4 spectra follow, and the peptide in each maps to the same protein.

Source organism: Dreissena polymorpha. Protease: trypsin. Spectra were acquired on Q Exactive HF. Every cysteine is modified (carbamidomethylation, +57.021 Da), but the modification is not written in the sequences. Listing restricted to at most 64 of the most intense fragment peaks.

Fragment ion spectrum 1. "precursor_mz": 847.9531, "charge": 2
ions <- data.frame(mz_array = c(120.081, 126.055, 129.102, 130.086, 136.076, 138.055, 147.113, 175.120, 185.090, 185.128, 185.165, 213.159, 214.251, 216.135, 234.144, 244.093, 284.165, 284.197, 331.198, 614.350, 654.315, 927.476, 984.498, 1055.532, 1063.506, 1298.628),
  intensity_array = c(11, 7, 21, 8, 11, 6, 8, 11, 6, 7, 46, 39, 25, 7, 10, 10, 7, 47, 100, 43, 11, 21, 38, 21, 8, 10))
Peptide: VIALNEAGPSEPSVPSK
Chance of being right: 0.99
Close rivals: none in contention
Peak identities: {"y1": 147.11, "y2": 234.14, "y3": 331.20, "y6": 614.35, "y9": 927.48, "y10": 984.50, "y11": 1055.53, "y13": 1298.63, "b2": 213.16, "b3": 284.20, "y1-H2O": 129.10, "y1-NH3": 130.09, "y2-H2O": 216.14, "a2": 185.17, "int PS": 185.09, "int IA": 185.13, "int NE": 244.09}

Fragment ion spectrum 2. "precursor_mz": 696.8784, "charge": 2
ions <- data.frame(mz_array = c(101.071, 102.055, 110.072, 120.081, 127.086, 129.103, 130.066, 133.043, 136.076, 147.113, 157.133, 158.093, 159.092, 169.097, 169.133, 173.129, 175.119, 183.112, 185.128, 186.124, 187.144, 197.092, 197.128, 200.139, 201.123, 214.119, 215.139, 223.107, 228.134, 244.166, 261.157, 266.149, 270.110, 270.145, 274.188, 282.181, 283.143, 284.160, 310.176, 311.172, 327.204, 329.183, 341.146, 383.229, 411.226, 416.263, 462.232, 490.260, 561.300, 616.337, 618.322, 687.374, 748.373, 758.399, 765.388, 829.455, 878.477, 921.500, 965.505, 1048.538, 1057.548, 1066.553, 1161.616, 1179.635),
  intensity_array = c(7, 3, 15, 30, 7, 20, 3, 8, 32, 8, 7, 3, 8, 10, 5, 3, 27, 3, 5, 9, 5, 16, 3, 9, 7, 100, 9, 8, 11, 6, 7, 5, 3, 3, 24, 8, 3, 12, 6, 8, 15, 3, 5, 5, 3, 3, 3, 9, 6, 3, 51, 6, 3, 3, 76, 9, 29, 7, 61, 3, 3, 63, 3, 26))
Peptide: VNLTSLFGASEVR
Chance of being right: 0.99
Close rivals: none in contention
Peak identities: {"y1": 175.12, "y2": 274.19, "y4": 490.26, "y5": 561.30, "y6": 618.32, "y7": 765.39, "y8": 878.48, "y9": 965.51, "y10": 1066.55, "y11": 1179.64, "b2": 214.12, "b3": 327.20, "y1-NH3": 158.09, "y10-H2O": 1048.54, "y11-H2O": 1161.62, "b2-NH3": 197.09, "b3-NH3": 310.18, "b4-NH3": 411.23, "a2": 186.12, "int SL-CO": 173.13, "int SL-H2O": 183.11, "int LT-CO": 187.14, "int LT-H2O": 197.13, "int NL-CO": 200.14, "int SL": 201.12, "int LT": 215.14, "int NL": 228.13, "int NLT-H2O": 311.17, "int NLT": 329.18, "Imm-E": 102.06, "Imm-F": 120.08}

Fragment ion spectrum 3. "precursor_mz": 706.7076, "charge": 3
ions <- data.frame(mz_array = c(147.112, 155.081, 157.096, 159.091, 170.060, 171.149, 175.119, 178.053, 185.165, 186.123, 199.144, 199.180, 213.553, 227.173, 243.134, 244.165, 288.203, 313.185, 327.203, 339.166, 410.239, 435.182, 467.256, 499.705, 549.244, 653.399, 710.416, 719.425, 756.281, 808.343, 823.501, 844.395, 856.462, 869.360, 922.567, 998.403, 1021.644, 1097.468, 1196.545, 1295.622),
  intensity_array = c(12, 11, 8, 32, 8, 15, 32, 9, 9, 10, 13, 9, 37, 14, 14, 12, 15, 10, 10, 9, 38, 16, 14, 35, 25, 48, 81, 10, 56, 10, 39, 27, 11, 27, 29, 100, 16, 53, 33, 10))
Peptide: HGEDSTEIEVVVLGPPSKPK
Chance of being right: 0.99
Close rivals: none in contention
Peak identities: {"y1": 147.11, "y2": 244.17, "y6": 653.40, "y6++": 327.20, "y7": 710.42, "y8": 823.50, "y9": 922.57, "y10": 1021.64, "b7": 756.28, "b8": 869.36, "b8++": 435.18, "b9": 998.40, "b9++": 499.71, "b10": 1097.47, "b10++": 549.24, "b11": 1196.55, "b12": 1295.62, "int GP": 155.08, "int VV-CO": 171.15, "int VV": 199.14, "int EI": 243.13, "int PSK": 313.19, "int GPPS": 339.17, "int PPSK": 410.24}

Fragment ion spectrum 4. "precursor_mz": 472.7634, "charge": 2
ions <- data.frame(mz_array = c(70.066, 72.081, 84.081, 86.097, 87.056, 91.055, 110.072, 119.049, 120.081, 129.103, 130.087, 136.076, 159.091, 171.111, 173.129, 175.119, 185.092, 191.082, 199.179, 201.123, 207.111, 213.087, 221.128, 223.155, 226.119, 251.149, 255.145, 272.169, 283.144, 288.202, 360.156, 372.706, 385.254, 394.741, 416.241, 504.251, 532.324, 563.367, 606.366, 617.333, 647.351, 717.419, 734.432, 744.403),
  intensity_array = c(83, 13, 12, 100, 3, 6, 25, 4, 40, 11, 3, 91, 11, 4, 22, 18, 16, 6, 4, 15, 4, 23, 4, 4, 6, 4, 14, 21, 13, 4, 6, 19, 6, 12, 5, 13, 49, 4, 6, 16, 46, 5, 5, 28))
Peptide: ISPDFIPR
Chance of being right: 0.99
Close rivals: none in contention
Peak identities: {"y1": 175.12, "y2": 272.17, "y3": 385.25, "y4": 532.32, "y5": 647.35, "y6": 744.40, "y6++": 372.71, "b2": 201.12, "y2-NH3": 255.15, "a2": 173.13, "int SP": 185.09, "int PD": 213.09, "int PDF": 360.16, "Imm-P": 70.07, "Imm-L/I": 86.10, "Imm-F": 120.08}

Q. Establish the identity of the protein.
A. non-specific serine/threonine protein kinase (DPMN_000993, A0A9D4MKL8).